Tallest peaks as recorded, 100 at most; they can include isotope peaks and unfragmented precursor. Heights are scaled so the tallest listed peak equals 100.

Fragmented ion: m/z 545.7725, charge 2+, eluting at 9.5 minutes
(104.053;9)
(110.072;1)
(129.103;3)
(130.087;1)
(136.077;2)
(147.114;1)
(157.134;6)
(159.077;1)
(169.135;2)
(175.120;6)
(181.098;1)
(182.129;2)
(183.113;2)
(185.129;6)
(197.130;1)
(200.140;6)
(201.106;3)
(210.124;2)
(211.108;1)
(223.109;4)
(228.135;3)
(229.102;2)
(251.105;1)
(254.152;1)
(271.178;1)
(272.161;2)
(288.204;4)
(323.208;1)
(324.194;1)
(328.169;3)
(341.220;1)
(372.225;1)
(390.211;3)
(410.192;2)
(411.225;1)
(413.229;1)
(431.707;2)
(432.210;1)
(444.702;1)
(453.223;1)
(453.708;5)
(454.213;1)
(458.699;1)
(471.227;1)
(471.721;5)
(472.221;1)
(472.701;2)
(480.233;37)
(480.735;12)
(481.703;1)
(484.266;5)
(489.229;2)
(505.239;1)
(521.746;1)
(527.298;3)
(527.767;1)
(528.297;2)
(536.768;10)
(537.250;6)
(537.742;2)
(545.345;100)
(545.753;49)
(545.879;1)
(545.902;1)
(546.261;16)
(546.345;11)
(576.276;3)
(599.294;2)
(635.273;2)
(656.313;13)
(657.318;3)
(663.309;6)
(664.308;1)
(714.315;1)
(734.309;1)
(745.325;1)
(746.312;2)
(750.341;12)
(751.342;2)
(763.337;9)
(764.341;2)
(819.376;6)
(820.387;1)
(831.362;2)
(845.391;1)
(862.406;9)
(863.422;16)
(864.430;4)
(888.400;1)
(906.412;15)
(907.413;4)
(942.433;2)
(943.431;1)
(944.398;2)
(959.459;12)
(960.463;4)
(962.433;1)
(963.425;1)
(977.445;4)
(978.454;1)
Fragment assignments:
175.120,y(1)
413.229,y(3)
484.266,y(4)
599.294,y(5)
656.313,y(6)
819.376,y(7)
410.192,y(7)²⁺
906.412,y(8)
453.708,y(8)²⁺
977.445,y(9)
489.229,y(9)²⁺
185.129,b(2)
272.161,b(3)
888.400,y(8)-H2O
444.702,y(8)-H2O²⁺
254.152,b(3)-H2O
157.134,a(2)
536.768,parent-H2O²⁺
537.250,parent-NH3²⁺
110.072,Imm-H
136.077,Imm-Y
454.213,y(8)²⁺ 13C
657.318,y(6) 13C
907.413,y(8) 13C
978.454,y(9) 13C
Proposed sequence: LASYGDATHR
Confidence in the match: confident
Modified residues: none
Formula: C46H71N15O16
Theoretical neutral mass: 1089.5203 Da
Mass error: +9.3 ppm
Matched intensity: 21%
Bonds covered: 8 of 9
Taxon: Nitratidesulfovibrio vulgaris
Precursor neutral mass: 1089.530 Da
Order not fixed by the main ion series: T8-H9
Likely also present: QVLSSADSQR [z=2] - b(2) 228.135, b(3) 341.220, y(3) 390.211, y(4) 505.239, y(5) 576.276, y(6) 663.309, y(7) 750.341, y(8) 863.422

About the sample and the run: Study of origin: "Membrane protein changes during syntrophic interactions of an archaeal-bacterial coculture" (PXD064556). Organisms in this study: Nitratidesulfovibrio vulgaris str. Hildenborough and Methanococcus maripaludis S2. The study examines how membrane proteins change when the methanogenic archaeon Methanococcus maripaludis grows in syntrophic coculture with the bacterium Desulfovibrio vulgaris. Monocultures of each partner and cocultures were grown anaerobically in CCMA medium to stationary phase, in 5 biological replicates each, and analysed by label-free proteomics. Experimental condition: material: whole cells; medium: CCMA medium, anaerobic, 37 °C; time: stationary phase. Digestion was done with trypsin. Instrument: Orbitrap Exploris 480; fragmentation: HCD.